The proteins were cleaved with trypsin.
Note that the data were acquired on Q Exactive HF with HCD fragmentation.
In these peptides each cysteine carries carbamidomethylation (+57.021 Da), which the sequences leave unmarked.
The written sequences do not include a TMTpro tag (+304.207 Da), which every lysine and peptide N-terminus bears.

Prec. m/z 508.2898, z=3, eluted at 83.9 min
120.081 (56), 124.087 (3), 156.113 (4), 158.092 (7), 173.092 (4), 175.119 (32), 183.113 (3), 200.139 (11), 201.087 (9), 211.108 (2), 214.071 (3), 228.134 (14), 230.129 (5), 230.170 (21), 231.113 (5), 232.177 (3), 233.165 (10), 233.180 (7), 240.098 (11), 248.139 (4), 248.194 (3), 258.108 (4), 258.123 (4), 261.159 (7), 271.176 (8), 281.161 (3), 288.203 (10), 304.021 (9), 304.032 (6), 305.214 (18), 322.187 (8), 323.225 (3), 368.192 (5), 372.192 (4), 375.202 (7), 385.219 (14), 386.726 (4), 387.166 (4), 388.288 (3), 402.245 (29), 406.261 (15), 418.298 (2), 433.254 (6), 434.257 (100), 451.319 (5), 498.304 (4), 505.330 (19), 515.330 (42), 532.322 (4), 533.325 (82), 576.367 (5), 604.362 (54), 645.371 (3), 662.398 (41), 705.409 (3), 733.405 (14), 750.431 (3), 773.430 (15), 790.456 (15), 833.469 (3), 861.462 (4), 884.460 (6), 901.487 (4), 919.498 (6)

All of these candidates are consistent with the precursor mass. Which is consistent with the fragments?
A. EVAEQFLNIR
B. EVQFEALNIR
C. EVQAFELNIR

Answer: A

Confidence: 99%
Fragment assignments: y(1) 175.119 | y(2) 288.203 | y(3) 402.245 | y(4) 515.330 | y(5) 662.398 | y(6) 790.456 | y(7) 919.498 | b(1) 434.257 | b(2) 533.325 | b(3) 604.362 | b(4) 733.405 | b(5) 861.462 | y(1)-NH3 158.092 | y(2)-NH3 271.176 | y(3)-NH3 385.219 | y(4)-NH3 498.304 | y(5)-NH3 645.371 | y(6)-NH3 773.430 | y(7)-H2O 901.487 | a(1) 406.261 | a(2) 505.330 | a(3) 576.367 | a(4) 705.409 | a(5) 833.469 | internal AE-CO 173.092 | internal LN-CO 200.139 | internal AE 201.087 | internal LN 228.134 | internal FL-CO 233.165 | internal EQ-H2O 240.098 | internal EQ 258.108 | internal FL 261.159 | internal FLN 375.202 | Imm-F 120.081 | intact tag 305.214